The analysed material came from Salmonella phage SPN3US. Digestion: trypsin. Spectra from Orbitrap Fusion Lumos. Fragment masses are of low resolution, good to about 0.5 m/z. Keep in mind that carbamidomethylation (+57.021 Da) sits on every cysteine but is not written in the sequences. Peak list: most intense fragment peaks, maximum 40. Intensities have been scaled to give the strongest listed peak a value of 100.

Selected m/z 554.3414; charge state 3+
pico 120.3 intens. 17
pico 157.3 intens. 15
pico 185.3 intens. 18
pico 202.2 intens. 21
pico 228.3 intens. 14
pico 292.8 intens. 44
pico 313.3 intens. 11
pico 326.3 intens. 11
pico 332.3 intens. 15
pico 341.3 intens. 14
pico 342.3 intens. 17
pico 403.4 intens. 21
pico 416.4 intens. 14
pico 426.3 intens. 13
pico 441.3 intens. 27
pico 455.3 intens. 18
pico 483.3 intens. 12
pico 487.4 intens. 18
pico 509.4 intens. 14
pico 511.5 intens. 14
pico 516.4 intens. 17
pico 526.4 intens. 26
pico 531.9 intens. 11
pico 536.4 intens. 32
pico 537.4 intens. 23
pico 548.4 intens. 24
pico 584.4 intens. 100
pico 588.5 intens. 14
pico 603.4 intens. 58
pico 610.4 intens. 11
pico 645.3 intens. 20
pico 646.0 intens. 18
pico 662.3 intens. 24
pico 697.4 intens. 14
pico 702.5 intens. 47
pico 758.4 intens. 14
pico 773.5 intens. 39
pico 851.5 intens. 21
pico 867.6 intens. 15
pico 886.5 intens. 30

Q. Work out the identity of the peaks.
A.
416.4 y4
487.4 y5 +A
584.4 y6 +P
292.8 y6²⁺
697.4 y7 +L
867.6 y9 +GI
526.4 y11²⁺ +AL
228.3 b3 +VGA
341.3 b4 +L
610.4 b7 +PTA
851.5 b10 +ALG
426.3 b10²⁺
603.4 y13-H2O²⁺
157.3 b2 or y1-H2O
548.4 prec-H2O³⁺

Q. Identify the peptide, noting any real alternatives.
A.
1. VGALPTAALGILPAAIGR	high, 99%

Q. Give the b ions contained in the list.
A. b3, b4, b7 and b10.

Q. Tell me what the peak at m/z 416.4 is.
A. That's y4 at m/z 416.4, in other words the last 4 residues (AIGR), charge 1+.